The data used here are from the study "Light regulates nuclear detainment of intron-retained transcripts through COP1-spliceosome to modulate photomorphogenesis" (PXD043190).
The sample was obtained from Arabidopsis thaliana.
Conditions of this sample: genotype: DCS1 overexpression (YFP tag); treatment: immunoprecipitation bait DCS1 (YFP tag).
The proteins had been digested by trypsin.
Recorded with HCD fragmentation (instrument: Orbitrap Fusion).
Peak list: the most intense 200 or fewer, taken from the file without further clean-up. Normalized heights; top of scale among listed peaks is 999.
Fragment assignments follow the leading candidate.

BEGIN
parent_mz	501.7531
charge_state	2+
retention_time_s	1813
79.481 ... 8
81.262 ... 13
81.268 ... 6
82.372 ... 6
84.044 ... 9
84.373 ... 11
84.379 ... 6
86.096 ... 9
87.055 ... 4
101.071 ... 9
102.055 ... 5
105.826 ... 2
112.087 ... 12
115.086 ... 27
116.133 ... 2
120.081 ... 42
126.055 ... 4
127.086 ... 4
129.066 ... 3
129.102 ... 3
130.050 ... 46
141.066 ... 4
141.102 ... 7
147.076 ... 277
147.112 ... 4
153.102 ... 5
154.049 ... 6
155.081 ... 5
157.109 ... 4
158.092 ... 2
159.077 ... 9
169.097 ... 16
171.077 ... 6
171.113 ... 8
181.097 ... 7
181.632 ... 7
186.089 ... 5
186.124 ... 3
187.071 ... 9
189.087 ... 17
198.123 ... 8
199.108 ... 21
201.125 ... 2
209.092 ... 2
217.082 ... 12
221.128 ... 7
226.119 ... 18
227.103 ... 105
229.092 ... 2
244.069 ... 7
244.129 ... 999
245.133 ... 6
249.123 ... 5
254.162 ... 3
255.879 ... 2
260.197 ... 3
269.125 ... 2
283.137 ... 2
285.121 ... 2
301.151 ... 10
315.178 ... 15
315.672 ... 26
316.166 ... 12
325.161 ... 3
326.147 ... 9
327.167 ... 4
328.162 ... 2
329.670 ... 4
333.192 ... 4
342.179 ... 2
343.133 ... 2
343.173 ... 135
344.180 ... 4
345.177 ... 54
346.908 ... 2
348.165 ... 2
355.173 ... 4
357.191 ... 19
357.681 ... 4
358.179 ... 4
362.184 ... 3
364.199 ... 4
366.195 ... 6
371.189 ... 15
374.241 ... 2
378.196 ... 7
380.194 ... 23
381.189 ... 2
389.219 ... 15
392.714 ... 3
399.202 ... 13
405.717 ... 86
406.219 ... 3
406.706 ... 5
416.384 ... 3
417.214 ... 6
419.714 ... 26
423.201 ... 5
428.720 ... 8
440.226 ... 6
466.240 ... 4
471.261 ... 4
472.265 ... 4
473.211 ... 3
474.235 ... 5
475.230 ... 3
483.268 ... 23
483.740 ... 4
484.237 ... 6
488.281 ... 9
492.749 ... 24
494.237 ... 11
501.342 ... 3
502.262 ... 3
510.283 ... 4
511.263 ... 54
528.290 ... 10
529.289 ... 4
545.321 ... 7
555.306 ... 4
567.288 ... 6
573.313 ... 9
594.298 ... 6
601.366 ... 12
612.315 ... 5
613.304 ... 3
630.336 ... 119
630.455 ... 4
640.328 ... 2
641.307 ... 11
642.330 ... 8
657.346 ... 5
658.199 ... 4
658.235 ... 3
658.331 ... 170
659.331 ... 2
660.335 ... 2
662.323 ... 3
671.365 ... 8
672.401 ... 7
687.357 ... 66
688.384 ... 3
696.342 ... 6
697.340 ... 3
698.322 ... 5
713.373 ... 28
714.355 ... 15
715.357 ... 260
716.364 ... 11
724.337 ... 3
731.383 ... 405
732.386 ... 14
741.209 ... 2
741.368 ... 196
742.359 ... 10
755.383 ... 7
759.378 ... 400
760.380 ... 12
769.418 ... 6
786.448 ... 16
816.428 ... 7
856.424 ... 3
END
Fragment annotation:
84.044,imm(E-H2O)
101.071,imm(Q)
102.055,imm(E)
112.087,imm(R-NH3)
120.081,imm(F)
129.066,y1-H2O
130.050,y1-NH3
141.102,int(PA-CO)
147.076,y1
159.077,a2
169.097,int(PA)
171.113,int(TP-CO)
181.097,int(TP-H2O)
187.071,b2
199.108,int(TP)
221.128,int(FT-CO)
226.119,y2-H2O
227.103,y2-NH3
244.129,y2
245.133,y2 isotope
249.123,int(FT)
254.162,int(RP)
315.178,a3
316.166,int(PAF)
325.161,b3-H2O
326.147,b3-NH3
327.167,y3-H2O
329.670,b6++
343.173,b3
345.177,y3
371.189,b7-H2O++
380.194,b7++
417.214,int(PAFT)
419.714,b8-H2O++
423.201,b4-NH3
428.720,b8++
440.226,b4
472.265,int(RPAF)
474.235,y4-H2O
483.268,a5
492.749,prec-H2O++
494.237,b5-NH3
511.263,b5
630.336,a6
641.307,b6-NH3
642.330,y6-H2O
658.331,b6
659.331,b6 isotope
731.383,a7
732.386,a7 isotope
741.368,b7-H2O
742.359,b7-NH3
759.378,b7
760.380,b7 isotope
856.424,b8
Ranking: {"GERPAFTPQ": 0.99}
PTMs: none
Elemental formula: C44H67N13O14
Calculated mass: 1001.4930 Da
Precursor error: -1.4 ppm
Explained intensity: 77%
Order taken from the database: G1-E2